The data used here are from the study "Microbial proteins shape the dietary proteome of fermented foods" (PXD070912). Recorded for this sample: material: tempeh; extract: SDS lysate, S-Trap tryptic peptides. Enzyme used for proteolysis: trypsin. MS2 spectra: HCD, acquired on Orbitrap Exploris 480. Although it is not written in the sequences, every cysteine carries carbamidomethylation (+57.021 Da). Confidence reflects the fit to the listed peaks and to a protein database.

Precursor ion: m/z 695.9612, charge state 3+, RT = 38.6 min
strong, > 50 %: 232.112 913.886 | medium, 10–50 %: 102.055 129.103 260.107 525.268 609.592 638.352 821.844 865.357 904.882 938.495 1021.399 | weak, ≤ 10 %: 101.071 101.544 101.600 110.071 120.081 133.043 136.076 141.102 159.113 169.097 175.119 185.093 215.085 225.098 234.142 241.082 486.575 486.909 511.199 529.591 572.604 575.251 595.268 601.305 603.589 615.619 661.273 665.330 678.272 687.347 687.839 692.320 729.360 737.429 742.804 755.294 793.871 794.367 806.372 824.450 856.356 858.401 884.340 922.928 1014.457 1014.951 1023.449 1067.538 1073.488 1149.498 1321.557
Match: CVPSGTYGN[+0.9840]KHQ[+0.9840]CPCYR [98%]
Molecular formula: C86H128N26O29S3 | Precursor error: +5.5 ppm | Bond coverage: 11 of 16 | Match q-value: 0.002 | Stretches of unproven order: C1-V2, G5-T6, G8-N9, P14-Y16
Ion assignments: {"y1": 175.12, "y4": 595.27, "y5": 755.29, "y6": 884.34, "y7": 1021.40, "y7^2+": 511.20, "y8": 1149.50, "y8^2+": 575.25, "y10": 1321.56, "y10^2+": 661.27, "y11^2+": 742.80, "y13^2+": 821.84, "y14^2+": 865.36, "y15^2+": 913.89, "y15^3+": 609.59, "b2": 260.11, "y14-18^2+": 856.36, "y15-18^2+": 904.88, "a1": 133.04, "a2": 232.11, "internal PS": 185.09, "immonium H": 110.07, "immonium Y": 136.08}